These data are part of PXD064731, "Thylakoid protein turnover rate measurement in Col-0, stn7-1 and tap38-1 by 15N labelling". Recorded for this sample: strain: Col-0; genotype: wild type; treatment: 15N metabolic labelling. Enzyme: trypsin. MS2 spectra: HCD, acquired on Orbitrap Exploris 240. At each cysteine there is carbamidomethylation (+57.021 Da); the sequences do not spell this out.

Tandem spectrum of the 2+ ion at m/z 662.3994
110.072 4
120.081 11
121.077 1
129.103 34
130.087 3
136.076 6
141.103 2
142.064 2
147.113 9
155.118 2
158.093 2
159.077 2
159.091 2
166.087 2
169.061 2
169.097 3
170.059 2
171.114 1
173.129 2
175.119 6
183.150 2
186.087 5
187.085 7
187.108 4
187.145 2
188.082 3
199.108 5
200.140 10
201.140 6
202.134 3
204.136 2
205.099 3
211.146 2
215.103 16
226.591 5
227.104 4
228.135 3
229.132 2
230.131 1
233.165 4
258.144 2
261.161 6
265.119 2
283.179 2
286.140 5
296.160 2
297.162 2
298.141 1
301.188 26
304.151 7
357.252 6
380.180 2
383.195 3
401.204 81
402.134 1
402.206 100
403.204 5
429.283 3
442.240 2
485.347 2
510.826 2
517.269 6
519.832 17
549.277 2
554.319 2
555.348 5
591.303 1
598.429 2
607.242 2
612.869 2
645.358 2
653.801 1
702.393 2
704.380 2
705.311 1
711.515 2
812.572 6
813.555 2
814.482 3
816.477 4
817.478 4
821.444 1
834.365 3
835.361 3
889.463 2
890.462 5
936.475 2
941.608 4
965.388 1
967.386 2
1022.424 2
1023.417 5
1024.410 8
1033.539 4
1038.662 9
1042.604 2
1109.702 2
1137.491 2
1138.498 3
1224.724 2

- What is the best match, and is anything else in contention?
  VDAPETLLKPIK
Estimated confidence: 0.99

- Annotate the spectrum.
  129.103 (y1-H2O); 130.087 (y1-NH3); 147.113 (y1); 187.108 (a2); 215.103 (b2); 258.144 (a3); 286.140 (b3); 357.252 (y3); 383.195 (b4); 485.347 (y4); 510.826 (y9-H2O²⁺); 519.832 (y9²⁺); 555.348 (y10²⁺); 598.429 (y5); 612.869 (y11²⁺); 711.515 (y6); 812.572 (y7); 821.444 (b8-H2O); 941.608 (y8); 1038.662 (y9); 1109.702 (y10); 1224.724 (y11)

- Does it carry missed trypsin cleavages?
  Missed cleavages: none.

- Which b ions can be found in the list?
  b2, b3 and b4.